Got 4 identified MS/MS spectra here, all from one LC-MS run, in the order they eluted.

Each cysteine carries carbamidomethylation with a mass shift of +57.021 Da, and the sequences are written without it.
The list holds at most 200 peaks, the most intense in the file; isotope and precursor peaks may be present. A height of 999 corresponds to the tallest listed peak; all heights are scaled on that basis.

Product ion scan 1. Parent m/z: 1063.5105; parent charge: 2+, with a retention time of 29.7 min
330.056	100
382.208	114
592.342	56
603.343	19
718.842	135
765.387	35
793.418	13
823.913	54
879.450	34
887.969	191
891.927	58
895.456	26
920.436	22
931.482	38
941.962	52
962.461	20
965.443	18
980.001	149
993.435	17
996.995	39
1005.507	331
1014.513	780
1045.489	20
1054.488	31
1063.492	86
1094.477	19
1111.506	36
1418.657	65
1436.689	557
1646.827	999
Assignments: 603.343 = y5 | 895.456 = y7 | 1111.506 = y9 | 1436.689 = y12 | 718.842 = y12(2+) | 1646.827 = y14 | 823.913 = y14(2+) | 887.969 = y15(2+) | 931.482 = y16(2+) | 980.001 = y17(2+) | 993.435 = y8-NH3 | 1094.477 = y9-NH3 | 1418.657 = y12-H2O | 879.450 = y15-NH3(2+) | 382.208 = b4-H3PO4 | 592.342 = b6-H3PO4 | 891.927 = b16-H3PO4(2+) | 1014.513 = parent-H3PO4(2+) | 1054.488 = parent-H2O(2+)
First choice: S[Phospho]PSKPLPEVTDEYKNDVK, 0.99
Formula: C90H145N22O35P
Matched intensity: 82%
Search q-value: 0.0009
Protein's organism: Homo sapiens
Residues the ladder does not order: P5-L6, P7-V9, T10-D11, E12-Y13, K14-K18

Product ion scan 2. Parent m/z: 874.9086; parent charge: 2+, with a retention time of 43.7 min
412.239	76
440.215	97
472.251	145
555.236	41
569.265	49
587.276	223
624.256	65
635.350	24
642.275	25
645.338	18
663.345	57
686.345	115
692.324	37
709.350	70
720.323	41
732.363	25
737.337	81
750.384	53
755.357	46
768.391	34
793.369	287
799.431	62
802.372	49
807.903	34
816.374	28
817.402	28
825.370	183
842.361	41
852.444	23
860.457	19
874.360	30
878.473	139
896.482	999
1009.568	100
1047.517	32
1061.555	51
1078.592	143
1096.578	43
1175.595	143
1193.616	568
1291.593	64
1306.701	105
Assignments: 472.251 = y4 | 587.276 = y5 | 686.345 = y6 | 799.431 = y7 | 896.482 = y8 | 1009.568 = y9 | 1291.593 = y11 | 569.265 = y5-H2O | 878.473 = y8-H2O | 1078.592 = y10-H3PO4 | 1193.616 = y11-H3PO4 | 1306.701 = y12-H3PO4 | 440.215 = b4-H2O | 555.236 = b5-H2O | 642.275 = b6-H3PO4 | 755.357 = b7-H3PO4 | 709.350 = b13-H3PO4(2+) | 663.345 = internal PLVDTH
First choice: ETNLDS[Phospho]LPLVDTHSK, 0.99
Formula: C71H118N19O30P
Matched intensity: 68%
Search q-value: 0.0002
Protein's organism: Homo sapiens
Residues the ladder does not order: E1-L4, D5-S6, T12-K15

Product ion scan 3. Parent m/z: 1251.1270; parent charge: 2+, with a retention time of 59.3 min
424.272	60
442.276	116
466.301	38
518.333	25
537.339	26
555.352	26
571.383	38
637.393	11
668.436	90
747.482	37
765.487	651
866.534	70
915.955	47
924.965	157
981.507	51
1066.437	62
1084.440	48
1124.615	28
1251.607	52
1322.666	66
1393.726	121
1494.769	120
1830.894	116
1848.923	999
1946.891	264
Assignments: 571.383 = y5 | 668.436 = y6 | 765.487 = y7 | 866.534 = y8 | 1124.615 = y10 | 1946.891 = y17 | 555.352 = b6 | 747.482 = y7-H2O | 1322.666 = y12-H3PO4 | 1393.726 = y13-H3PO4 | 1494.769 = y14-H3PO4 | 1848.923 = y17-H3PO4 | 924.965 = y17-H3PO4(2+) | 981.507 = y18-H3PO4(2+) | 537.339 = b6-H2O | 518.333 = internal PPPLL
First choice: ASLVALPEQTAS[Phospho]EEETPPPLLTK, 0.85 / ASLVALPEQT[Phospho]ASEEETPPPLLTK, 0.05
The peaks do not settle the modification site.
Formula: C107H178N25O41P
Matched intensity: 83%
Protein's organism: Homo sapiens
Residues the ladder does not order: A1-L6, P7-E13, P19-K23

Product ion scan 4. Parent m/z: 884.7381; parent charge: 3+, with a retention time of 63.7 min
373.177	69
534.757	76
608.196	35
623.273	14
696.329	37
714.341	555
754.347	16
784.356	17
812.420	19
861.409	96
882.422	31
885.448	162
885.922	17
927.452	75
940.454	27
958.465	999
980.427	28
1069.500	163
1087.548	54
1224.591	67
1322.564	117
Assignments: 714.341 = y7 | 861.409 = y8 | 958.465 = y9 | 608.196 = b5 | 1322.564 = b11 | 696.329 = y7-H2O | 940.454 = y9-H2O | 1069.500 = y10-NH3 | 534.757 = y10-H2O(2+) | 754.347 = b7-H3PO4 | 1224.591 = b11-H3PO4
First choice: LDS[Phospho]PDPFKLNDPFQPFPGNDSPK, 0.90
Formula: C118H171N28O40P
Matched intensity: 82%
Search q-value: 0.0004
Protein's organism: Homo sapiens
Residues the ladder does not order: L1-D5, P6-D11, P12-Q14, P17-K23

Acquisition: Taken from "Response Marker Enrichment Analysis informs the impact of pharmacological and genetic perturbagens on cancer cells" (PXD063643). This sample is of Homo sapiens origin. This study builds and validates an enrichment method, Response Marker Enrichment Analysis, for inferring the effects of drugs on cancer cells from proteomics data. In this phosphoproteomics set, three acute myeloid leukaemia cell lines (P31/FUJ, MV4-11, HL-60) were treated with cytarabine for 2, 6 or 24 hours or left as controls, in triplicate, to build compound activity marker signatures. The sample: strain: P31/FUJ; material: acute myeloid leukaemia cell line cells; health: acute myeloid leukaemia; treatment: cytarabine; dose: 2 µM; time: 24 h; extract: phosphopeptide enrichment (TiO2). Digest: trypsin. Mass spectrometer used: Q Exactive.